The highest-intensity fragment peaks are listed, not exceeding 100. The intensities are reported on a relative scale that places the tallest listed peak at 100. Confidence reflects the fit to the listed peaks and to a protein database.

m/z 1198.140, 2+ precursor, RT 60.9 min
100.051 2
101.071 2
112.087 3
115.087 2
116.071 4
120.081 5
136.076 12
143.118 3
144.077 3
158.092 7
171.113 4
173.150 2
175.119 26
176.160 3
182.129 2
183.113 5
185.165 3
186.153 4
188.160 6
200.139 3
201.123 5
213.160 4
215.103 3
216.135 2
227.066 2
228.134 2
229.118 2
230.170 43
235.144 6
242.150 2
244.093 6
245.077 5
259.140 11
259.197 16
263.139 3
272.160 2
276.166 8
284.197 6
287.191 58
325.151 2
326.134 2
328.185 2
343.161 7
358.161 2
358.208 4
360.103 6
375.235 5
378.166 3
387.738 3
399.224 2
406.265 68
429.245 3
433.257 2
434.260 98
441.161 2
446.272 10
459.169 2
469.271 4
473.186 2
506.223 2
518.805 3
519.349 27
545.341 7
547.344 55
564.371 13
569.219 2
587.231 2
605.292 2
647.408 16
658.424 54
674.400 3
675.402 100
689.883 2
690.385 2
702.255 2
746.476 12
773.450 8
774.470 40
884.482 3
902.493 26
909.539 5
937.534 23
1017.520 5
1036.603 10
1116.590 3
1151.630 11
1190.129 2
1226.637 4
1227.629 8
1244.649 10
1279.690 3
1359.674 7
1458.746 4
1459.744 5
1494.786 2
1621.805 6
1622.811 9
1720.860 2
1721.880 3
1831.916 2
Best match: (tmt)-GFIQVYVDQVDEDIVAVTR - confident
Share of listed intensity explained: 92%
Backbone bonds with an ion: 18 of 18
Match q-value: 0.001
Species: Mus musculus
Observed mass: 2394.265 Da
Order not fixed by the main ion series: none
Peak assignments: 175.119 y1, 276.166 y2, 375.235 y3, 446.272 y4, 545.341 y5, 658.424 y6, 773.450 y7, 902.493 y8, 1017.520 y9, 1116.590 y10, 1244.649 y11, 1359.674 y12, 1458.746 y13, 1621.805 y14, 1720.860 y15, 287.191 b1, 434.260 b2, 547.344 b3, 675.402 b4, 774.470 b5, 937.534 b6, 1036.603 b7, 1151.630 b8, 1279.690 b9, 158.092 y1-NH3, 259.140 y2-NH3, 358.208 y3-NH3, 429.245 y4-NH3, 884.482 y8-H2O, 1226.637 y11-H2O, 1227.629 y11-NH3, 1831.916 y16-NH3, 259.197 a1, 406.265 a2, 519.349 a3, 647.408 a4, 746.476 a5, 909.539 a6, 143.118 int(VA-CO), 171.113 int(VA), 183.113 int(VT-H2O), 185.165 int(IV-CO), 200.139 int(QV-CO), 201.123 int(VT), 213.160 int(IV), 215.103 int(VD), 227.066 int(DE-H2O), 228.134 int(QV), 229.118 int(DI), 235.144 int(VY-CO), 242.150 int(IQ), 244.093 int(DQ), 245.077 int(DE), 263.139 int(VY), 272.160 int(AVT), 284.197 int(IVA), 328.185 int(DIV), 343.161 int(VDQ), 358.161 int(EDI), 360.103 int(DED), 378.166 int(YVD), 399.224 int(DIVA), 459.169 int(VDED), 473.186 int(DEDI), 506.223 int(YVDQ), 101.071 Imm-Q, 112.087 Imm-R-NH3, 120.081 Imm-F, 136.076 Imm-Y, 230.170 tag ion, 1459.744 y13 isotope, 1622.811 y14 isotope

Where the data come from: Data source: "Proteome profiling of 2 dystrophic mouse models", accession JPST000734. The sample is from Mus musculus. The digestion used trypsin. Mass spectrometer: Q Exactive. Fragmentation method: HCD.